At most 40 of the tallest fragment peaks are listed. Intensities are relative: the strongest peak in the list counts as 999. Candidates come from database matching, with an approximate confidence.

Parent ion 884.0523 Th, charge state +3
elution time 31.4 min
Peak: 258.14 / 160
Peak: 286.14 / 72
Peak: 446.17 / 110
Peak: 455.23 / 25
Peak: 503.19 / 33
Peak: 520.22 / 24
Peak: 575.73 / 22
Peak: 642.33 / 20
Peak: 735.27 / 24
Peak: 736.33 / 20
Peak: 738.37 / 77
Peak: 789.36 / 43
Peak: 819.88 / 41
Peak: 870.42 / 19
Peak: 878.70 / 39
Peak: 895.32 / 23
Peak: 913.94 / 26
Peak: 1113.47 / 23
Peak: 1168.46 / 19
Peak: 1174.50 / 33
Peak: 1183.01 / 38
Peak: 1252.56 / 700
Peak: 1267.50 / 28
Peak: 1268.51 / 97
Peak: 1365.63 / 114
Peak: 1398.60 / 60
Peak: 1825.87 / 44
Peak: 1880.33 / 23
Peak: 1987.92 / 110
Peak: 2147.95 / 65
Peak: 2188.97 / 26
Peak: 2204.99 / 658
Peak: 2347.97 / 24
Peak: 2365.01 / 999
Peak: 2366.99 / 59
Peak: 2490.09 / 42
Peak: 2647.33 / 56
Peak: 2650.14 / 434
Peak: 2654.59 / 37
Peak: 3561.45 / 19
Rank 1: (cam)-DLC(cam)GC(cam)YSVSSVLPGC(cam)AEPWNHGK, 20%; or D(cam)LC(cam)GC(cam)YSVSSVLPGC(cam)AEPWNHGK, 15%
The doubt is over which residue is modified.
Fragment matches for the first candidate: 258.14 (a2), 286.14 (b2), 446.17 (b3), 455.23 (y4), 503.19 (b4), 738.37 (y6), 819.88 (y15++), 895.32 (b7-H2O), 1168.46 (b10-H2O), 1174.50 (y21-NH3++), 1183.01 (y21++), 1252.56 (y11), 1267.50 (b11-H2O), 1365.63 (y12), 1398.60 (b12), 1987.92 (y18), 2147.95 (y19), 2204.99 (y20), 2347.97 (y21-NH3), 2365.01 (y21), 2650.14 (parent)

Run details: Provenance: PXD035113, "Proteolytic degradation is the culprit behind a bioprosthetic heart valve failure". Taxon: Homo sapiens. The protease here was trypsin. The mass spectrometer used for acquisition was maXis.